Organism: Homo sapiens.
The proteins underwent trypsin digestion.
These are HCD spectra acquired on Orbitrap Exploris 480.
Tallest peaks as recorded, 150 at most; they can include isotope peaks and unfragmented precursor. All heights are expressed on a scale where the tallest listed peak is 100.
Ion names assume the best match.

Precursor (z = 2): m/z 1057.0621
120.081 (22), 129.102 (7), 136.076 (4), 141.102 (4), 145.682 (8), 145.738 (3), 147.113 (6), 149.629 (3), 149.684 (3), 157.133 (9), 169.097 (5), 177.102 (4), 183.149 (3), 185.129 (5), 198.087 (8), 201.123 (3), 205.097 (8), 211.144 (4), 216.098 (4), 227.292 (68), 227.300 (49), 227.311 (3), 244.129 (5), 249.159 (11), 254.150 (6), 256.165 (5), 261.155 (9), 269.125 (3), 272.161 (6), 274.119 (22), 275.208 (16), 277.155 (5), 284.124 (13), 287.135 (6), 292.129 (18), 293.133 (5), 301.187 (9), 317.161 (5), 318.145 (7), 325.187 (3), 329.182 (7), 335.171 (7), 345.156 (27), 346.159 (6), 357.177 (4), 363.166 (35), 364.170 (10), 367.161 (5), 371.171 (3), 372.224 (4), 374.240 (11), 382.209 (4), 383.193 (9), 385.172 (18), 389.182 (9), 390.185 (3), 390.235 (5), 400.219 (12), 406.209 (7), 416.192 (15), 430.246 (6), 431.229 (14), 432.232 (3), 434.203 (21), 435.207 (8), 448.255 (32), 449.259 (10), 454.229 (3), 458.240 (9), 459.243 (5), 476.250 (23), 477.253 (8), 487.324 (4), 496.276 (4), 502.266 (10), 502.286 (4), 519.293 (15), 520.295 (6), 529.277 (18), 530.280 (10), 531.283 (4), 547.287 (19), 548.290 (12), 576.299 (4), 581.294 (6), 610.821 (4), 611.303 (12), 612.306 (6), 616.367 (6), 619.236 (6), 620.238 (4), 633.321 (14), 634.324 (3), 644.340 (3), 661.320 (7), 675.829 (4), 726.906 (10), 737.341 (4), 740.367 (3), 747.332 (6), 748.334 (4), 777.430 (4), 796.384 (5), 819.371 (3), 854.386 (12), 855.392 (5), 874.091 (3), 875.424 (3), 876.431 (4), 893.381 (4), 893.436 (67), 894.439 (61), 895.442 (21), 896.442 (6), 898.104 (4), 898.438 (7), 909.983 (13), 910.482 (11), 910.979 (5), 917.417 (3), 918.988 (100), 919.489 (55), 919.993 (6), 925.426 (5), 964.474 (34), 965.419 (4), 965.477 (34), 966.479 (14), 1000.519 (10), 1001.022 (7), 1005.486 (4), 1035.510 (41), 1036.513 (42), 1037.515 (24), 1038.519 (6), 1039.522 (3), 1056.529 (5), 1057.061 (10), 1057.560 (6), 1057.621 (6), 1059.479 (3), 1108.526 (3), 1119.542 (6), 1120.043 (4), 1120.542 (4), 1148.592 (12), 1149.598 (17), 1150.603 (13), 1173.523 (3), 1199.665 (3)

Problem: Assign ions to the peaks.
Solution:
- y1 +K, 147.113
- y2 +N, 261.155
- y3 +L, 374.240
- y4 +I, 487.324
- y5 +E, 616.367
- y10, 1199.665
- y13 2+ +PVG, 726.906
- y14 2+ +T, 777.430
- y17 2+ +PAD, 918.988
- y18 2+ +Y, 1000.519
- b2 +LY, 277.155
- b6, 661.320
- y1-H2O, 129.102
- y2-NH3, 244.129
- y17-H2O 2+, 909.983
- b7-H2O, 740.367
- a2, 249.159
- a6, 633.321
- parent 2+, 1057.061
- Y immonium, 136.076
- a6 iso1, 634.324
- y17-H2O 2+ iso1, 910.482
- y17-H2O 2+ iso2, 910.979
- y17 2+ iso1, 919.489
- y17 2+ iso2, 919.993
- y18 2+ iso1, 1001.022
- parent 2+ iso1, 1057.560

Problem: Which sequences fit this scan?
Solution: LYPADTPVGNDQLLEILNK
P(correct): 99%

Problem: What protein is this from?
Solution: Periostin (POSTN, Q15063), residues 628 to 646.

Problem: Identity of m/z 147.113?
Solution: m/z 147.113 represents y1, namely the last residue (K), charge 1+.

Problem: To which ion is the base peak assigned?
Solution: The m/z 918.988 peak is y17 2+, meaning the last 17 residues (PADTPVGNDQLLEILNK), charge 2+.

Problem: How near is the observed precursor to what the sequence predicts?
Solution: The calculated m/z equals 1057.0624; accordingly, the error equals -0.3 ppm.